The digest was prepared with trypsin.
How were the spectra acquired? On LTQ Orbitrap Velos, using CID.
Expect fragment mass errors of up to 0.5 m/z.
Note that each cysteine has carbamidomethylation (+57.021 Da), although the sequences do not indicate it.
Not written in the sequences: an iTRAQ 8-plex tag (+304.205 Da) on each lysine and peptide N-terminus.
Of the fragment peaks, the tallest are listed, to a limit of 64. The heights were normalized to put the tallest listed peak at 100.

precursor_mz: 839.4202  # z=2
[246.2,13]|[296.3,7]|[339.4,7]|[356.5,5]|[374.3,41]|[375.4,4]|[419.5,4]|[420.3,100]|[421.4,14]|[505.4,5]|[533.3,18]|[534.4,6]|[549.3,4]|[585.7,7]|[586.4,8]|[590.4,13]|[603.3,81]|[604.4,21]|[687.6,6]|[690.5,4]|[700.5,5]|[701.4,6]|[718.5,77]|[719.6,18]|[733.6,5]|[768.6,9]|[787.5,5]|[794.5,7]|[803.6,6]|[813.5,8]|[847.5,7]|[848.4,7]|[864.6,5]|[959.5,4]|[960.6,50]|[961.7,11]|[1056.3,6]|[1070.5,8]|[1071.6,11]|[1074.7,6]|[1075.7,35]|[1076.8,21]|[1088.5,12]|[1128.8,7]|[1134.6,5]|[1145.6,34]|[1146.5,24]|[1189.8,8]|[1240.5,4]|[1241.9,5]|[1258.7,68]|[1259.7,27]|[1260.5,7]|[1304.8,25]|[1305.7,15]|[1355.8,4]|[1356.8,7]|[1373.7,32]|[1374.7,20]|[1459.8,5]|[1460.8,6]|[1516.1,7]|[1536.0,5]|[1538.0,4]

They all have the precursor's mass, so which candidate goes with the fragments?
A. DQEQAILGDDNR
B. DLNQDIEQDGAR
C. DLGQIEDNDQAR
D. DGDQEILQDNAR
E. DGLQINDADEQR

Answer: C, DLGQIEDNDQAR. Counting the matched b and y ions gives 2 for A, 6 for B, 15 for C, 5 for D and 8 for E.

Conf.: 0.99
Annotated peaks:
420.3 b1
603.3 y5
718.5 b4 or y6
1258.7 y11
960.6 y8 or b6
374.3 y3
1075.7 b7
1145.6 y10
1259.7 y11 M+1
1304.8 b9
1146.5 y10 M+1
1076.8 b7 M+1
604.4 y5 M+1
533.3 b2
1305.7 b9 M+1
421.4 b1 M+1
246.2 y2
590.4 b3
1088.5 y9
1071.6 y9-NH3
1070.5 y9-H2O
586.4 y5-NH3
813.5 b5-H2O
1189.8 b8
847.5 y7
803.6 a5
534.4 b2 M+1
505.4 a2
356.5 y3-H2O
375.4 y3 M+1
690.5 a4